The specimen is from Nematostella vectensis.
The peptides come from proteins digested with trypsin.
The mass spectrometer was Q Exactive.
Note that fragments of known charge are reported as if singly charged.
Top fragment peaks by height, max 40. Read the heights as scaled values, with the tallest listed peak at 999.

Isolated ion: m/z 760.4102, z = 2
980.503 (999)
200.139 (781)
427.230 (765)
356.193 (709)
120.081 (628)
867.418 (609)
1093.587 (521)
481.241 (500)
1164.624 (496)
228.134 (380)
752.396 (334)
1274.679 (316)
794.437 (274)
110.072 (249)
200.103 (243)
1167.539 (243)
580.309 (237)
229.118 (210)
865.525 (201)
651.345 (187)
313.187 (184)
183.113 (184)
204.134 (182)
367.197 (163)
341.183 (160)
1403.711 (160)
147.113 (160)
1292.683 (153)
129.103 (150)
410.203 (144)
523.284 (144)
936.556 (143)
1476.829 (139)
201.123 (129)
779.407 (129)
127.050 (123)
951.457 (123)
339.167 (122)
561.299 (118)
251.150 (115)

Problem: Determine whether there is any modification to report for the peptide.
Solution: Negative.

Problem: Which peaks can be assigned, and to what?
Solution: y1 +K (147.11); y2 +G (204.13); y3 +Y (367.20); y4 +N (481.24); y5 +V (580.31); y6 +A (651.35); y7 +T (752.40); y8 +D (867.42); y9 +I (980.50); y10 +I (1093.59); y11 +A (1164.62); y12 +Q (1292.68); b2 +NL (228.13); b3 +Q (356.19); b4 +A (427.23); y1-H2O (129.10); y12-H2O (1274.68); b3-NH3 (339.17); b4-NH3 (410.20); b5-NH3 (523.28); a2 (200.14); internal-QA (200.10); internal-ID-CO (201.12); internal-ID (229.12); internal-LQA (313.19)

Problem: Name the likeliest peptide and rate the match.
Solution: NLQAIIDTAVNYGK - very strong

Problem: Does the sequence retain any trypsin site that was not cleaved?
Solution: Count: 0.

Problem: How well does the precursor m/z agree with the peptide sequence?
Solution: The m/z calculates to 760.4094, so the error is +1.1 ppm.

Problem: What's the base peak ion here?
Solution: The identity of the m/z 980.503 peak is y9: the last 9 residues (IDTAVNYGK), charge 1+.

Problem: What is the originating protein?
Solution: Uncharacterized protein (NEMVEDRAFT_v1g180953, A7RQZ2), residues 61 to 74.